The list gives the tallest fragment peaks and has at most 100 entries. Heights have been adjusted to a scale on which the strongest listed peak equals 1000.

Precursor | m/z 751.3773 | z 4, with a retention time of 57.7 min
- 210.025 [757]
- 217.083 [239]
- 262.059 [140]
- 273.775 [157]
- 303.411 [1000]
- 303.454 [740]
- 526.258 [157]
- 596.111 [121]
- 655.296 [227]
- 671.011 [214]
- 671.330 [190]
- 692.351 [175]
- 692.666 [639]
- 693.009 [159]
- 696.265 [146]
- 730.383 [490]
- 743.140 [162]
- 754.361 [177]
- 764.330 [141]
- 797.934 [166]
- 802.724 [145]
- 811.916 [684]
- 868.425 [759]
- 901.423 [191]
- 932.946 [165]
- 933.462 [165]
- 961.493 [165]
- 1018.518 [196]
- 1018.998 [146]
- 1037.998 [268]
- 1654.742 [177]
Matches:
* KLLQGSFQASRENYLEGNVNVESYEK: 90%
Monoisotopic mass: 3001.4781 Da; Precursor mass error: +0.7 ppm; Matched intensity: 23%; Backbone bonds with an ion: 7 of 25; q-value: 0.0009; Protein: Exosome complex exonuclease RRP44 (Dvir\GJ23805, B4LXN5); Stretches of unproven order: K1-N13, L15-G17, V19-N20, S23-K26
Peak annotations:
b14 2+ 811.916
b13 2+ 730.383
y5 655.296
b18 2+ 1018.518
y6 754.361
b17 2+ 961.493
y4 526.258

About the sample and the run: Species: Drosophila virilis. Digestion protease: trypsin. MS instrument: Q Exactive HF | fragmentation: HCD.